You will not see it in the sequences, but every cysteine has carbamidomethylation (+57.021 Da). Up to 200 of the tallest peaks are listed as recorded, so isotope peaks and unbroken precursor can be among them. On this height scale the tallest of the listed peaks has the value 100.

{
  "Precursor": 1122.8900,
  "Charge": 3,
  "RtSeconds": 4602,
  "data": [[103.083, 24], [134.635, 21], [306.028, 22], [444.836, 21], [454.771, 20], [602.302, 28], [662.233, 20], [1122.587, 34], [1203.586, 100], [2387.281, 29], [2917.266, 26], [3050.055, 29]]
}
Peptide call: LPQLVDM(ox)AAQIASGMAYVERMN(deam)YVHRDLR as its M+2 isotope, 0.15; alternatively LPQLVDM(ox)AAQIASGMAYVERMNYVHRDLR as its M+3 isotope, 0.10; alternatively LPQLVDMAAQIASGM(ox)AYVERMNYVHRDLR as its M+3 isotope, 0.10; alternatively LPQLVDMAAQIASGMAYVERM(ox)NYVHRDLR as its M+3 isotope, 0.10

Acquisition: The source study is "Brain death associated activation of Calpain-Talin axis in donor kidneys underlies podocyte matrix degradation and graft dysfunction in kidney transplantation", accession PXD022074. In terms of species, the sample is from Homo sapiens. Sample conditions: run type: fraction series; material: kidney cortex biopsy, pooled; fraction: gel slice 10. Digestion protease: trypsin. Instrument: Q Exactive HF.